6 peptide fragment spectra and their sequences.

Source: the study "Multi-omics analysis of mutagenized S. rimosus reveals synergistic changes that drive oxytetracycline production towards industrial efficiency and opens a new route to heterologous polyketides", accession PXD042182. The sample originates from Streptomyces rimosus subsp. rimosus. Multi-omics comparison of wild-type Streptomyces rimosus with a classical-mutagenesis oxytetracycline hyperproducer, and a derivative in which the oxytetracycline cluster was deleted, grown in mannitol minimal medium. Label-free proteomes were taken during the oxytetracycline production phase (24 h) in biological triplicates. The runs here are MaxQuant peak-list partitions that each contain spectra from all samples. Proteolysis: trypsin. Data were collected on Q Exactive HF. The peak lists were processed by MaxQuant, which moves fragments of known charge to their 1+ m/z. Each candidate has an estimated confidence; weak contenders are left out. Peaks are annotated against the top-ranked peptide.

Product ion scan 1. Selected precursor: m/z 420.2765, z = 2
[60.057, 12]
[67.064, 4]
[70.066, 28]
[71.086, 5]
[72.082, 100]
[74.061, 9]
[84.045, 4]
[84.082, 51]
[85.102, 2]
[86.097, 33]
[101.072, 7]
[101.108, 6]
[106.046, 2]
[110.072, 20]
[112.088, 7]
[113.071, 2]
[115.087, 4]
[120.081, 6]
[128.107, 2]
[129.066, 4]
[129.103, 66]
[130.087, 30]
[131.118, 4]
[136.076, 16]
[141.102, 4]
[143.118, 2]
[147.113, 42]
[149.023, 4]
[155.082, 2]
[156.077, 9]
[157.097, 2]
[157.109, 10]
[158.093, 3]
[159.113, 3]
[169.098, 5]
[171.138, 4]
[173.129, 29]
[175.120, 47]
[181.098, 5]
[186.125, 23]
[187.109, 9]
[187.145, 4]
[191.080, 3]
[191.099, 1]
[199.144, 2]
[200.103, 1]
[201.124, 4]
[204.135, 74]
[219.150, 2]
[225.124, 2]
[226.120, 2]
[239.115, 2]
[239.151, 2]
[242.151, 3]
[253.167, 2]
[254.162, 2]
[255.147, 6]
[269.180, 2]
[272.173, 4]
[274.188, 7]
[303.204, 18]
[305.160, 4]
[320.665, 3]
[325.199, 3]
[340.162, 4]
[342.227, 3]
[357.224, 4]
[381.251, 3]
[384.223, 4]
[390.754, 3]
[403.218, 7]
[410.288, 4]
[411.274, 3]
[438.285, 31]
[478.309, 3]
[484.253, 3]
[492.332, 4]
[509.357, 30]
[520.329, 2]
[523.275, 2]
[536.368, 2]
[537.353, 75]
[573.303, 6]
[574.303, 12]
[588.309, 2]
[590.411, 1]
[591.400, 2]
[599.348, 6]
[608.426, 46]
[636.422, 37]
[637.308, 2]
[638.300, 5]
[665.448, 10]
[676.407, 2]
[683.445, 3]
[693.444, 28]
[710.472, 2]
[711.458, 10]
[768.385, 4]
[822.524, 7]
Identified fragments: 147.113 y1, 204.135 y2, 303.204 y3, 683.445 y7, 342.227 y7²⁺, 254.162 b2, 325.199 b3, 438.285 b4, 537.353 b5, 269.180 b5²⁺, 636.422 b6, 693.444 b7, 129.103 y1-H2O, 130.087 y1-NH3, 186.125 y2-H2O, 187.109 y2-NH3, 520.329 b5-NH3, 410.288 a4, 509.357 a5, 608.426 a6, 665.448 a7, 411.274 precursor-H2O²⁺, 141.102 int(PA-CO), 157.097 int(VG), 169.098 int(PA), 199.144 int(VV), 381.251 int(PALV), 70.066 imm. P, 72.082 imm. V, 84.082 imm. K-NH3, 86.097 imm. L/I, 101.108 imm. K, 112.088 imm. R-NH3
Sequence: RPALVVGK 0.99
Mass error: -0.5 ppm
Explained intensity: 68%
Precursor neutral mass: 838.538 Da
Order not shown by the fragments: none

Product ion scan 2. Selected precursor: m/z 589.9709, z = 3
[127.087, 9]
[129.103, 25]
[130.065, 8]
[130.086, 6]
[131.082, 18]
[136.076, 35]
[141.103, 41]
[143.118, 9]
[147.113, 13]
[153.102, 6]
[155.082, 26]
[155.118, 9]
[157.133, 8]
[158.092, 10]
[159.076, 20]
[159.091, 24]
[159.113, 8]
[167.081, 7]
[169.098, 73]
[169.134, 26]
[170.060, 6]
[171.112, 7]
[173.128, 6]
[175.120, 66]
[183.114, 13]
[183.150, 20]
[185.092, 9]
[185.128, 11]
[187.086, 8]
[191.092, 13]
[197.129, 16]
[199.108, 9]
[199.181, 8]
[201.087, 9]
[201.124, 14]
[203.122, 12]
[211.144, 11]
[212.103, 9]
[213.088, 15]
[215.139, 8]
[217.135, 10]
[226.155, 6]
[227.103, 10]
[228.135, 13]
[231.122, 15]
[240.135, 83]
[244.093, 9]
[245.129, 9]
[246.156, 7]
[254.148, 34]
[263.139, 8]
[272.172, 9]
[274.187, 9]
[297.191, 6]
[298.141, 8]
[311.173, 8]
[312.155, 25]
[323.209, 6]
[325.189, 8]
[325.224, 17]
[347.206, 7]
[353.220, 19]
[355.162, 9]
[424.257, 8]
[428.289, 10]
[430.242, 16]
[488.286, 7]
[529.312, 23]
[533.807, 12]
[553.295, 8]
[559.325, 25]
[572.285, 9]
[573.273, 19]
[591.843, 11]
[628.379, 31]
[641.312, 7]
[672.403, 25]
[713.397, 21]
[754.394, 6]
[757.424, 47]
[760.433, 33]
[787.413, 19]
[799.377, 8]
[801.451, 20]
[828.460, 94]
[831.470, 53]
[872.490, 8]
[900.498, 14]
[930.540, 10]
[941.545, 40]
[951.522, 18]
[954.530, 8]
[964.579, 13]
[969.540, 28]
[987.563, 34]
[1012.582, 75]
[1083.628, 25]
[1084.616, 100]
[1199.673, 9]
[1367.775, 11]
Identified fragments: 175.120 y1, 246.156 y2, 488.286 y4, 559.325 y5, 672.403 y6, 801.451 y7, 872.490 y8, 969.540 y9, 799.377 b8, 158.092 y1-NH3, 951.522 y9-H2O, 203.122 a2
Sequence: VMAADPVDPAELAELAR 0.90
Mass error: +2.0 ppm
Explained intensity: 12%
Precursor neutral mass: 1766.891 Da
Order not shown by the fragments: V1-D8, E14-L15

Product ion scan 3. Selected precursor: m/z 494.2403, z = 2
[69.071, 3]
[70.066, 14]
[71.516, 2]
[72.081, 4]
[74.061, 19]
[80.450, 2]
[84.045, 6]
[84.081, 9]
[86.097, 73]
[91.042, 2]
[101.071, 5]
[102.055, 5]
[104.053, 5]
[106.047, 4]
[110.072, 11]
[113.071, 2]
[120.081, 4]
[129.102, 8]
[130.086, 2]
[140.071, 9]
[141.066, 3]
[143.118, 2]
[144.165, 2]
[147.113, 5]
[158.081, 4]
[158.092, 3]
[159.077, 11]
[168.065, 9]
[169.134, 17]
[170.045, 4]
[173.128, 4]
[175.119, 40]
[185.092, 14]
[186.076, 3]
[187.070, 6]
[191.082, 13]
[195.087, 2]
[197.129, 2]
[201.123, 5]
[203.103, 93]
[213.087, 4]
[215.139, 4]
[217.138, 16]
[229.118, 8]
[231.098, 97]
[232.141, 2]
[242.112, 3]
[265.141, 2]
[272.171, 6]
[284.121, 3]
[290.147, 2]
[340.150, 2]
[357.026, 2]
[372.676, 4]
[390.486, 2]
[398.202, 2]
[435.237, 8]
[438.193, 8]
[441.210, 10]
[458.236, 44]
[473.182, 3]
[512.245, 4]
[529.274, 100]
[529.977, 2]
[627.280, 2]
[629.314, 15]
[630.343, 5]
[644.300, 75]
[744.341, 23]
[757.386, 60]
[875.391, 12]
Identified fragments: 175.119 y1, 290.147 y2, 458.236 y4, 529.274 y5, 265.141 y5²⁺, 644.300 y6, 757.386 y7, 231.098 b2, 158.092 y1-NH3, 441.210 y4-NH3, 627.280 y6-NH3, 213.087 b2-H2O, 74.061 a1, 203.103 a2, 159.077 int(DA-CO), 187.070 int(DA), 201.123 int(ID-CO), 229.118 int(ID), 70.066 imm. P, 84.045 imm. E-H2O, 86.097 imm. L/I, 102.055 imm. E
Sequence: TEIDAPADR 0.99
Mass error: -0.9 ppm
Explained intensity: 71%
Precursor neutral mass: 986.466 Da
Order not shown by the fragments: T1-E2, P6-A7

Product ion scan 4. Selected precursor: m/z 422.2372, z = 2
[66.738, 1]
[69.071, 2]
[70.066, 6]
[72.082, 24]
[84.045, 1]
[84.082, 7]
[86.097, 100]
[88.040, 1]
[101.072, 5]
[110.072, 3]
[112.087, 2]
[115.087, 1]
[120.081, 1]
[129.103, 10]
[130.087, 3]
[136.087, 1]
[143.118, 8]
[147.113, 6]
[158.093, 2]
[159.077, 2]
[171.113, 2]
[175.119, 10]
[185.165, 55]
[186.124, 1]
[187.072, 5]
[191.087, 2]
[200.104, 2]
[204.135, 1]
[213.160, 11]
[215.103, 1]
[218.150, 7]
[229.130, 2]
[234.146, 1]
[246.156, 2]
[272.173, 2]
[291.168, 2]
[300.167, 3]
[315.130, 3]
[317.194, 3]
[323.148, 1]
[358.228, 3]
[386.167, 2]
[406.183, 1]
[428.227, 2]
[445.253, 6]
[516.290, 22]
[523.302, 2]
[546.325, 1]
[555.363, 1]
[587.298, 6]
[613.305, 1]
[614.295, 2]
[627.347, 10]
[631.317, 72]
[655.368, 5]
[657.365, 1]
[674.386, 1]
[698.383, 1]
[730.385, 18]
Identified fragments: 175.119 y1, 246.156 y2, 317.194 y3, 445.253 y4, 516.290 y5, 631.317 y6, 730.385 y7, 213.160 b2, 158.093 y1-NH3, 229.130 y2-NH3, 300.167 y3-NH3, 428.227 y4-NH3, 613.305 y6-H2O, 614.295 y6-NH3, 185.165 a2, 159.077 int(DA-CO), 187.072 int(DA), 200.104 int(AQ), 215.103 int(VD), 315.130 int(DAQ), 386.167 int(DAQA), 72.082 imm. V, 84.045 imm. Q-NH3, 86.097 imm. L/I, 88.040 imm. D, 101.072 imm. Q, 112.087 imm. R-NH3
Sequence: IVDAQAAR 0.99
Mass error: -1.4 ppm
Explained intensity: 78%
Precursor neutral mass: 842.460 Da
Order not shown by the fragments: none

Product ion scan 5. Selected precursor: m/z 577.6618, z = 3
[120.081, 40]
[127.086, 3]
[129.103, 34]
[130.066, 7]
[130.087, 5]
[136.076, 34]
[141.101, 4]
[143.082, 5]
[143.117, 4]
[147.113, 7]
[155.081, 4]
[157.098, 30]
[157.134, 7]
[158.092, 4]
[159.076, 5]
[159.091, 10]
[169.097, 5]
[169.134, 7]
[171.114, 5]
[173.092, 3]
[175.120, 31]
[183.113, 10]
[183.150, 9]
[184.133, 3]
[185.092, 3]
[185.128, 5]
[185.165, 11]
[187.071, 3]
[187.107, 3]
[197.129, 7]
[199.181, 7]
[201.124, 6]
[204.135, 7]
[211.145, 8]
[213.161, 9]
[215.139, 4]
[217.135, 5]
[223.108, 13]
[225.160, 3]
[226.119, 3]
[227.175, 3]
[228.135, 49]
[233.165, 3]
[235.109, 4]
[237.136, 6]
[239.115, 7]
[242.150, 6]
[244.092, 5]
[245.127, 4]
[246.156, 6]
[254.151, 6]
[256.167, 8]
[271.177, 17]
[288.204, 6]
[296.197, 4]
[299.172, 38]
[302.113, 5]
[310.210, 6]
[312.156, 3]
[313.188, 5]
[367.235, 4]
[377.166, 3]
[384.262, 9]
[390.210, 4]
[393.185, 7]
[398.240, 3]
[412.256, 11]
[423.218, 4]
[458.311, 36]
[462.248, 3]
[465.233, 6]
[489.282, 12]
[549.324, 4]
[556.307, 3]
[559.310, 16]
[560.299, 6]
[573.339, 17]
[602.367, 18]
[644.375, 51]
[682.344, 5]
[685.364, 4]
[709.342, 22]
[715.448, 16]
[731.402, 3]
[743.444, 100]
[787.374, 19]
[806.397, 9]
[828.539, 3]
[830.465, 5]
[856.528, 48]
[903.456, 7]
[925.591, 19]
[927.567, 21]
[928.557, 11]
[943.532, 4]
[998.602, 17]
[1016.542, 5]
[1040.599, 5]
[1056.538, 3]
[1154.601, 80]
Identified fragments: 175.120 y1, 390.210 y3, 489.282 y4, 602.367 y5, 715.448 y6, 828.539 y7, 925.591 y8, 237.136 b2, 423.218 b3, 709.342 b7, 806.397 b8, 903.456 b9, 1016.542 b10, 158.092 y1-NH3, 245.127 y2-NH3, 556.307 b11-H2O²⁺, 159.091 imm. W
Sequence: VHWSAAGPPLLLVQSR 0.90
Mass error: +0.5 ppm
Explained intensity: 15%
Precursor neutral mass: 1729.964 Da
Order not shown by the fragments: V1-H2, S4-G7, Q14-S15

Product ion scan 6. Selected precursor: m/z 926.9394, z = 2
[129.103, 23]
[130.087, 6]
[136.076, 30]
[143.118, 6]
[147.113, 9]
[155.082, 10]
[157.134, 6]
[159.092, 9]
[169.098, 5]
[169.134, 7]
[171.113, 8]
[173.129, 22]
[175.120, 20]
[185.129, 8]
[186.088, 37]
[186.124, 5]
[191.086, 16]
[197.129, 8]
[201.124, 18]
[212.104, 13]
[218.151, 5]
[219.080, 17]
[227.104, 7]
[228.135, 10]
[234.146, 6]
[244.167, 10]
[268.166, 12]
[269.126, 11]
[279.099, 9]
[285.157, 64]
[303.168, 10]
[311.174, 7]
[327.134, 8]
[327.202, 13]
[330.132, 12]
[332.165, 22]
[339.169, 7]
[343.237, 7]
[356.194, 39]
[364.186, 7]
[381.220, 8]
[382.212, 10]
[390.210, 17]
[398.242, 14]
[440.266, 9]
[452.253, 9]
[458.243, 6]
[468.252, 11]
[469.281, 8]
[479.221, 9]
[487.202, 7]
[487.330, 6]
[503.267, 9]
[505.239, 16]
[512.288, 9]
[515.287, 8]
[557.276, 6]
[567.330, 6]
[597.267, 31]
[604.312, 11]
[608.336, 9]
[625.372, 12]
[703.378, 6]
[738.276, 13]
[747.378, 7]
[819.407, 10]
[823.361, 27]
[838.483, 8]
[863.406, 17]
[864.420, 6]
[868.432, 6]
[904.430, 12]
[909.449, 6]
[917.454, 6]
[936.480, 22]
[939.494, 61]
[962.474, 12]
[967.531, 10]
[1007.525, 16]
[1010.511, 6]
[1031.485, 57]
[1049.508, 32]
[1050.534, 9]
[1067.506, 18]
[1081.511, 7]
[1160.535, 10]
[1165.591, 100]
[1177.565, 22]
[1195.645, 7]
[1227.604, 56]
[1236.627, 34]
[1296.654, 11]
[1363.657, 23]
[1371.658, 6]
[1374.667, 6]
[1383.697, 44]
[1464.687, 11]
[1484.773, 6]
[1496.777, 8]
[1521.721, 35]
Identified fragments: 175.120 y1, 390.210 y3, 505.239 y4, 604.312 y5, 703.378 y6, 863.406 y7, 962.474 y8, 1049.508 y9, 1177.565 y10, 1363.657 y11, 1464.687 y12, 1521.721 y13, 219.080 b2, 332.165 b3, 1160.535 y10-NH3, 155.082 b2-CH4SO, 268.166 b3-CH4SO, 191.086 a2, 458.243 int(LGTW), 159.092 imm. W
Sequence: M[Oxidation]ALGTWQSVC[Carbamidomethyl]VVDTNR 0.99
Mass error: +1.9 ppm
Explained intensity: 21%
Precursor neutral mass: 1851.864 Da
Order not shown by the fragments: M1-A2, T14-N15